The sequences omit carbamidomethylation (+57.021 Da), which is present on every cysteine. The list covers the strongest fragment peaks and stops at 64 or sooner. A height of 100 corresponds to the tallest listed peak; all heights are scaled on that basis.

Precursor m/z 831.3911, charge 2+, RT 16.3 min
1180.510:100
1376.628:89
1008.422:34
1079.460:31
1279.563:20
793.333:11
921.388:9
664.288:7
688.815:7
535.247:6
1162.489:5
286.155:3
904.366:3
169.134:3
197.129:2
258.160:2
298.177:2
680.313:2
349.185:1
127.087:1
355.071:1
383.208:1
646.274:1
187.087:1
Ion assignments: {"y11": 1180.51, "y13": 1376.63, "y9": 1008.42, "y10": 1079.46, "y7": 793.33, "y8": 921.39, "y6": 664.29, "y13 2+": 688.82, "y5": 535.25, "y11-H2O": 1162.49, "b2": 286.16, "y8-NH3": 904.37, "internal-PV-CO": 169.13, "internal-PV": 197.13, "a2": 258.16, "internal-PVT": 298.18, "y3": 349.19, "b3": 383.21, "y6-H2O": 646.27}
Possible peptides: {"VWPVTASQEEGESSR": "99%"}
Modified residues: none | Calculated mass: 1660.7693 Da | Precursor mass error: -1.0 ppm | Explained intensity: 93% | Taxon: Toxoplasma gondii | Order taken from the database: V1-W2, G11-E12, S13-R15

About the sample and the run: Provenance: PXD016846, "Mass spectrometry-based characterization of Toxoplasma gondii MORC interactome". Species listed for the study: Toxoplasma gondii RH and Toxoplasma gondii PRU. The sample: genotype: HA-Flag-tagged MORC, ku80 knockout; material: parasite cell extract, affinity purified eluate gel band; treatment: anti-FLAG pull-down of MORC. Proteolysis: trypsin.